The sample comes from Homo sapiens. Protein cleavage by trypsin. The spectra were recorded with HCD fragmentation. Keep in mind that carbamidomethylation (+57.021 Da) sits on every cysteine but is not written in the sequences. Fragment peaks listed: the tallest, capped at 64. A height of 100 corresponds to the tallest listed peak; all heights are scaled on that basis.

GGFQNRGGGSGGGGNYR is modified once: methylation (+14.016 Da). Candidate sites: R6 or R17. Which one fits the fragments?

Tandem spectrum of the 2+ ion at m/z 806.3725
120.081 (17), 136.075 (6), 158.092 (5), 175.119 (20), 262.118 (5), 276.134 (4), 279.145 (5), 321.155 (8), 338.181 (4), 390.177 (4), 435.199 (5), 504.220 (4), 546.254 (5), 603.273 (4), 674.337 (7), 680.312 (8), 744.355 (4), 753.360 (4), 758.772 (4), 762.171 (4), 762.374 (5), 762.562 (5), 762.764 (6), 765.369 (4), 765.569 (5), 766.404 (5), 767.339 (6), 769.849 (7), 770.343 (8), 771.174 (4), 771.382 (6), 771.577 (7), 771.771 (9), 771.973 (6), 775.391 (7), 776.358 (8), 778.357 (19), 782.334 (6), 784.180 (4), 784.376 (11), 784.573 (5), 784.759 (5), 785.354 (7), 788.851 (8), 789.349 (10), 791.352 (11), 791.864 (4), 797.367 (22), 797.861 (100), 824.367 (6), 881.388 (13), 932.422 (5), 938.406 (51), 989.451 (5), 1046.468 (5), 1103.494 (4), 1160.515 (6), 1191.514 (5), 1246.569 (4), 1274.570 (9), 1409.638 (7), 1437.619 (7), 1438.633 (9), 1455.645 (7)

The site is R6: GGFQNR[Methyl]GGGSGGGGNYR. It is R6, and not R17, that fits y1 at 175.119, y10 at 881.388 and y11 at 938.406.

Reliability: 0.99
Marked peaks: y1 = 175.119, y2 = 338.181, y7 = 680.312, y8 = 767.339, y9 = 824.367, y10 = 881.388, y11 = 938.406, b3 = 262.118, b4 = 390.177, b5 = 504.220, b6 = 674.337, b10 = 932.422, b11 = 989.451, b12 = 1046.468, b13 = 1103.494, b14 = 1160.515, b15 = 1274.570, b16 = 1437.619, y1-NH3 = 158.092, y2-NH3 = 321.155, y3-NH3 = 435.199, y12-NH3^2 = 546.254, y13-NH3^2 = 603.273, a15 = 1246.569, p-H2O^2 = 797.367, p-NH3^2 = 797.861, internal-FQ = 276.134, Imm-F = 120.081, Imm-Y = 136.075, b16 13C = 1438.633